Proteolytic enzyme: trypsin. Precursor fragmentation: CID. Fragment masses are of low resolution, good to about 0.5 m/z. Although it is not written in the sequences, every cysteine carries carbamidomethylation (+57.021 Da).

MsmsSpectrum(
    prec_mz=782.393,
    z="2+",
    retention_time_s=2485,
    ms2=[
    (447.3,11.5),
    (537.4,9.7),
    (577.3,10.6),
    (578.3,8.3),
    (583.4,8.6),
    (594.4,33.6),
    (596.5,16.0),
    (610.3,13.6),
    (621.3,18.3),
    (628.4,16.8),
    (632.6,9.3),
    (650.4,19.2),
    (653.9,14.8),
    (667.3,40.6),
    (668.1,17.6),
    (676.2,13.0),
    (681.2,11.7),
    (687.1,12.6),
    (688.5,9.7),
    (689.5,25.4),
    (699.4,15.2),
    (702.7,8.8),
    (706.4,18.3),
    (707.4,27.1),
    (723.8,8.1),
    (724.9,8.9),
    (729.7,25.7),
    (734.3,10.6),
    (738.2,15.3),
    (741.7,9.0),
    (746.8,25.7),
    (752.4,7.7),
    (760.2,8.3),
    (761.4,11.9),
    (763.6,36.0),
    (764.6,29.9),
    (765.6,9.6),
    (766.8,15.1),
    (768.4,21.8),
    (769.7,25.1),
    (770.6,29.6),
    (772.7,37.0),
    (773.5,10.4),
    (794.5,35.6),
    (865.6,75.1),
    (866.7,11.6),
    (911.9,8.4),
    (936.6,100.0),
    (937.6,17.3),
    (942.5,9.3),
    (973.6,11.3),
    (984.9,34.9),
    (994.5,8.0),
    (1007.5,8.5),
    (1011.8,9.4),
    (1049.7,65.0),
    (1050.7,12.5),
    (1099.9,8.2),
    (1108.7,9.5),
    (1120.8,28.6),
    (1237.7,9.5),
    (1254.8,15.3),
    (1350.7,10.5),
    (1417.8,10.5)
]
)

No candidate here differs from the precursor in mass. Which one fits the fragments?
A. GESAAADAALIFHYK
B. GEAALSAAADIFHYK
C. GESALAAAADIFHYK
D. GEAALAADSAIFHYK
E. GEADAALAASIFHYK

Choice E (GEADAALAASIFHYK). Tally of matched b and y ions: 7 for A, 7 for B, 7 for C, 9 for D and 16 for E.

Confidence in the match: secure, 99%
Fragment ions:
936.6 → y8
865.6 → y7
1049.7 → y9
794.5 → y6
594.4 → y4
770.6 → b9
1120.8 → y10
707.4 → y5
689.5 → y5-H2O or y13^2+
937.6 → y8 isotope
628.4 → b7
596.5 → y11^2+
1254.8 → b13
699.4 → b8
1050.7 → y9 isotope
866.7 → y7 isotope
447.3 → y3
1417.8 → b14
752.4 → b9-H2O